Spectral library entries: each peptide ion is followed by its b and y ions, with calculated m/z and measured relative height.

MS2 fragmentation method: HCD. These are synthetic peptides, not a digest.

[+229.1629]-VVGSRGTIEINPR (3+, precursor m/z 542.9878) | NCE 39
175.119 = 24 y1 | 272.172 = 32 y2 | 329.239 = 24 b1 | 364.734 = 25 b5++ | 371.216 = 1 y6++ | 386.215 = 14 y3
393.245 = 3 b6++ | 428.307 = 17 b2 | 443.769 = 7 b7++ | 485.328 = 14 b3 | 499.299 = 51 y4 | 500.311 = 24 b8++
564.832 = 100 b9++ | 571.817 = 2 y10++ | 572.361 = 12 b4 | 600.328 = 10 y11++ | 621.374 = 25 b10++ | 628.341 = 51 y5
649.862 = 28 y12++ | 678.396 = 74 b11++ | 726.922 = 17 b12++ | 741.425 = 21 y6 | 842.473 = 10 y7 | 899.495 = 23 y8
1128.657 = 3 b9 | 1199.649 = 3 y11

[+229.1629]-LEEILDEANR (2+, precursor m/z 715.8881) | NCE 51
175.119 = 64 y1 | 289.162 = 7 y2 | 343.254 = 39 b1 | 360.199 = 26 y3 | 472.297 = 61 b2 | 489.242 = 34 y4
601.339 = 100 b3 | 604.269 = 4 y5 | 714.424 = 24 b4 | 717.353 = 3 y6 | 827.508 = 3 b5 | 830.437 = 2 y7
942.535 = 12 b6 | 959.479 = 2 y8

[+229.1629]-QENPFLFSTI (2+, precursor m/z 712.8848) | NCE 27
132.102 = 5 y1 | 233.150 = 34 y2 | 320.182 = 14 y3 | 467.250 = 5 y4 | 487.271 = 5 b2 | 601.314 = 36 b3
845.435 = 63 b5 | 958.520 = 100 b6 | 1105.588 = 44 b7 | 1192.620 = 20 b8

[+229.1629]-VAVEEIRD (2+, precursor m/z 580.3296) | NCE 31
290.146 = 3 y2 | 329.239 = 16 b1 | 400.276 = 12 b2 | 403.230 = 68 y3 | 499.344 = 17 b3 | 513.811 = 32 b7++
532.273 = 10 y4 | 628.387 = 35 b4 | 661.315 = 8 y5 | 757.429 = 100 b5 | 760.384 = 7 y6 | 831.421 = 33 y7
870.513 = 12 b6

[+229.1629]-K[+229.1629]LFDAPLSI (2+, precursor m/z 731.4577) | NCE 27
219.134 = 7 y2 | 429.271 = 26 y4 | 481.807 = 89 b4++ | 500.308 = 12 y5 | 517.326 = 37 b5++ | 565.852 = 27 b6++
587.428 = 4 b1 | 622.394 = 100 b7++ | 665.910 = 82 b8++ | 700.512 = 3 b2 | 762.403 = 1 y7 | 847.581 = 2 b3
962.608 = 14 b4 | 1033.645 = 17 b5 | 1243.781 = 2 b7

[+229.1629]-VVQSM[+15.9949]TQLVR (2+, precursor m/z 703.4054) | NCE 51
175.119 = 85 y1 | 274.187 = 10 y2 | 329.239 = 100 b1 | 382.210 = 1 y6++ | 387.271 = 7 y3 | 428.307 = 68 b2
515.330 = 41 y4 | 556.366 = 39 b3 | 616.378 = 10 y5 | 643.398 = 25 b4 | 790.433 = 1 b5

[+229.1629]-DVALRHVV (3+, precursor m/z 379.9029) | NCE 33
118.086 = 11 y1 | 217.155 = 4 y2 | 345.197 = 19 b1 | 354.214 = 2 y3 | 392.748 = 100 b5++ | 444.266 = 18 b2
461.277 = 63 b6++ | 510.315 = 3 y4 | 510.811 = 9 b7++ | 515.303 = 13 b3 | 623.399 = 6 y5 | 628.387 = 9 b4
694.436 = 4 y6 | 784.488 = 11 b5

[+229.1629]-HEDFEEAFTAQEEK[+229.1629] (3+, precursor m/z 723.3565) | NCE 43
184.118 = 2 b1++ | 248.639 = 4 b2++ | 306.153 = 66 b3++ | 367.229 = 35 b1 | 376.276 = 60 y1 | 379.687 = 26 b4++
444.208 = 49 b5++ | 496.272 = 23 b2 | 505.318 = 49 y2 | 508.730 = 38 b6++ | 544.248 = 7 b7++ | 611.299 = 100 b3
634.361 = 37 y3 | 758.367 = 32 b4 | 762.419 = 14 y4 | 833.457 = 13 y5 | 887.410 = 35 b5 | 934.504 = 6 y6
1016.452 = 27 b6 | 1087.489 = 13 b7 | 1234.558 = 2 b8